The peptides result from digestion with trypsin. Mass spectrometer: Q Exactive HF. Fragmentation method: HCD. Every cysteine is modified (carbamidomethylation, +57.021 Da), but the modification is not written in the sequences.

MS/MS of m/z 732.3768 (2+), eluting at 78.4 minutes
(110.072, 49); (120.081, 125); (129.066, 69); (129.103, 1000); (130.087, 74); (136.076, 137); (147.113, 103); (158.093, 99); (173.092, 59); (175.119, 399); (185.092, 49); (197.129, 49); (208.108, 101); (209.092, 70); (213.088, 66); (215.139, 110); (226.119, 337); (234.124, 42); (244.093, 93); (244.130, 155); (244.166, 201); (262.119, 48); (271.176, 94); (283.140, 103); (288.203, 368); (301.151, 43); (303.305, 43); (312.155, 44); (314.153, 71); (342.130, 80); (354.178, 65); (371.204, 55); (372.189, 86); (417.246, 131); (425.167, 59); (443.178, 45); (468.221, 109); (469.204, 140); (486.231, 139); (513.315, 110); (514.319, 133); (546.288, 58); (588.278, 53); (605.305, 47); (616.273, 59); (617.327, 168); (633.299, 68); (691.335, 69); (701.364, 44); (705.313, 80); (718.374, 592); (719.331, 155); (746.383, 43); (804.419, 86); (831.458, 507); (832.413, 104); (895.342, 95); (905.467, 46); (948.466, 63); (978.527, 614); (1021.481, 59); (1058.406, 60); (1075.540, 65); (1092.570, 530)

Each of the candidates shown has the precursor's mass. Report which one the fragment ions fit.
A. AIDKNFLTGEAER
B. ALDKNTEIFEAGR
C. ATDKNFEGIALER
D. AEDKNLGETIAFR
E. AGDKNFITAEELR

AGDKNFITAEELR, listed as E. b and y ions matched in the spectrum: 1 for A, 1 for B, 3 for C, 1 for D and 15 for E.

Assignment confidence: 0.99
Labelled peaks: 120.08: F immonium, 129.07: b2, 158.09: y1-NH3, 173.09: int. TA, 175.12: y1, 197.13: int. IT-H2O, 215.14: int. IT, 234.12: int. NF-CO, 244.09: b3, 244.13: int. DK, 262.12: int. NF, 271.18: y2-NH3, 288.20: y2, 301.15: int. GDK, 354.18: b4-H2O, 372.19: b4, 417.25: y3, 468.22: b5-H2O, 469.20: b5-NH3, 486.23: b5, 546.29: y4, 605.31: a6, 616.27: b6-NH3, 617.33: y5, 633.30: b6, 718.37: y6, 746.38: b7, 831.46: y7, 978.53: y8, 1075.54: y9-NH3, 1092.57: y9